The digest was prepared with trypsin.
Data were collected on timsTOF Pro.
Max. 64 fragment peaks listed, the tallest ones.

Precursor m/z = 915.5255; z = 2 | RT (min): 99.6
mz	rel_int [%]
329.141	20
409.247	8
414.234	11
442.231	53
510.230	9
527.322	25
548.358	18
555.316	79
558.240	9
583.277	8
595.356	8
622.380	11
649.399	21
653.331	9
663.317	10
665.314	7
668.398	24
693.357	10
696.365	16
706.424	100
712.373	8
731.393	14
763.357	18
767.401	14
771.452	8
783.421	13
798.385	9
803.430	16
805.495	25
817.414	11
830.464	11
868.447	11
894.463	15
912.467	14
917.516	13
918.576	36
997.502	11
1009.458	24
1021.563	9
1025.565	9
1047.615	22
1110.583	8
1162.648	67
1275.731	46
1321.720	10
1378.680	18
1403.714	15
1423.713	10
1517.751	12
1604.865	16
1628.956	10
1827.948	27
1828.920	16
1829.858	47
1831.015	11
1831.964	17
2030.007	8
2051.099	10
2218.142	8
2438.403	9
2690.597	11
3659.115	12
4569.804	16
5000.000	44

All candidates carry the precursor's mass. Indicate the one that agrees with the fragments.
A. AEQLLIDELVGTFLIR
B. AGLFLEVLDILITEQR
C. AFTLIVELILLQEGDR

Option A: AEQLLIDELVGTFLIR. b and y ions matched: 15 for A, 0 for B and 0 for C.

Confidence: 99%
What each peak is: 548.358 is y4, 649.399 is y5, 706.424 is y6, 805.495 is y7, 918.576 is y8, 1047.615 is y9, 1162.648 is y10, 1275.731 is y11, 329.141 is b3, 442.231 is b4, 555.316 is b5, 668.398 is b6, 783.421 is b7, 912.467 is b8, 1025.565 is b9, 894.463 is b8-H2O, 414.234 is a4, 527.322 is a5